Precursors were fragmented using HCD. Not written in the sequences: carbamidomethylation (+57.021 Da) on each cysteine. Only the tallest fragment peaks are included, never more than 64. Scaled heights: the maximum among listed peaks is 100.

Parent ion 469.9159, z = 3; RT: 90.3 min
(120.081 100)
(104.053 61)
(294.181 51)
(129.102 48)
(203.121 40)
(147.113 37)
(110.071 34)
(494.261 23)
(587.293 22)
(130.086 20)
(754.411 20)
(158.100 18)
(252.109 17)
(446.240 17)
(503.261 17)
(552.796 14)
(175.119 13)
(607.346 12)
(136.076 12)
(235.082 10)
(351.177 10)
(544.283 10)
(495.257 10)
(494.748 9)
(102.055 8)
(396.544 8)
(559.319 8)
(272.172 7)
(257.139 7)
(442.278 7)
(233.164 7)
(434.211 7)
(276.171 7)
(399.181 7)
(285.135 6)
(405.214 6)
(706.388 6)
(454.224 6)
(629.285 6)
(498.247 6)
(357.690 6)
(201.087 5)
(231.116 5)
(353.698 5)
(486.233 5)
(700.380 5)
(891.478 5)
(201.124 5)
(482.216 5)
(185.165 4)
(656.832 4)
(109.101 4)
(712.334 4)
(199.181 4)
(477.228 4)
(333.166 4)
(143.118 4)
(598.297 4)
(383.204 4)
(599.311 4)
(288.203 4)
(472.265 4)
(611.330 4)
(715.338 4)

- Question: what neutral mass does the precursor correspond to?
  Evaluating 3 × (m/z − 1.00728) gives 1406.726 Da.

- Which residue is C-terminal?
  Lysine (K)

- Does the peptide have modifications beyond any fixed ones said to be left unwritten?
  Yes (oxidation on M2).

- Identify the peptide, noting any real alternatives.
  RM(ox)VNHFIAEFK
Confidence in the match: highly likely

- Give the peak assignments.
  imm(E) 102.055 | imm(M) 104.053 | imm(H) 110.071 | imm(F) 120.081 | y1-H2O 129.102 | y1-NH3 130.086 | y1 147.113 | internal AE 201.087 | internal NH 252.109 | internal HF-CO 257.139 | y2-H2O 276.171 | internal HF 285.135 | y2 294.181 | internal VNH 351.177 | internal NHF 399.181 | y3-H2O 405.214 | y7^2 446.240 | y4 494.261 | y8-NH3^2 494.748 | internal VNHF 498.247 | y8^2 503.261 | y9-NH3^2 544.283 | y9^2 552.796 | y5 607.346 | y6 754.411 | y7 891.478

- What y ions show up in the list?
  y1, y2, y4, y5, y6, y7, y8 and y9.

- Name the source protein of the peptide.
  Heat shock cognate 71 kDa protein (HSPA8, P11142), residues 236 to 246.

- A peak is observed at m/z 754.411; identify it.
  m/z 754.411 = y6; the last 6 residues (FIAEFK), charge 1+.

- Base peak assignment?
  Peak m/z 120.081 -> imm(F): the immonium ion of phenylalanine.